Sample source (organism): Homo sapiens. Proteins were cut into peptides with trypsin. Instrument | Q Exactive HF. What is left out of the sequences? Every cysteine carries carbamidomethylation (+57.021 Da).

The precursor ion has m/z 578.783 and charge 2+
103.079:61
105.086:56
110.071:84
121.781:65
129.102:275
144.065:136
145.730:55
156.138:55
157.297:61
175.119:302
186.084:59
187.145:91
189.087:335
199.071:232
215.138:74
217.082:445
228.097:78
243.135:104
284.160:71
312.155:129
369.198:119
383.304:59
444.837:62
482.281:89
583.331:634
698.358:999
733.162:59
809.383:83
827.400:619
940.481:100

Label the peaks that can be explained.
175.119 y1 +R, 369.198 y3 +GH, 482.281 y4 +I, 583.331 y5 +T, 698.358 y6 +N[+0.9840], 827.400 y7 +E, 940.481 y8 +L, 217.082 b2 +DT, 809.383 y7-18, 199.071 b2-18, 312.155 b3-18, 189.087 a2, 187.145 int. TL-28, 215.138 int. TL, 243.135 int. LE, 110.071 immonium H

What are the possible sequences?
#1 DTLEN[+0.9840]TIGHR: 99%

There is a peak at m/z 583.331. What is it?
What appears at m/z 583.331 is y5, namely the last 5 residues (TIGHR), charge 1+.

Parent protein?
Enoyl-CoA delta isomerase 1, mitochondrial (ECI1, P42126), residues 191 to 200.